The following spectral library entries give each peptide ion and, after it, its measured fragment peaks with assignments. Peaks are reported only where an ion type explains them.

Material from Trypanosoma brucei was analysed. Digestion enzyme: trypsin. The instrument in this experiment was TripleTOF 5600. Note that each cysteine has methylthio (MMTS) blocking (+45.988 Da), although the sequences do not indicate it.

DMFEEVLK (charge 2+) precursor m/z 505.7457
104.054(17) = imm M
120.082(37) = imm F
130.087(12) = y1-NH3
147.115(25) = y1
219.082(225) = a2
229.068(21) = b2-H2O
247.076(128) = b2
260.202(35) = y2
277.120(21) = FE internal
358.160(46) = EEV internal
359.266(46) = y3
382.707(25) = y6^2
394.150(31) = b3
406.162(63) = FEE internal
488.307(37) = y4
599.338(36) = y5-H2O
617.352(184) = y5
746.406(29) = y6-H2O
747.388(25) = y6-NH3
751.308(21) = b6
764.419(999) = y6
864.351(17) = b7
878.443(25) = y7-NH3
1010.483(269) = prec
Estimated probability: 0.99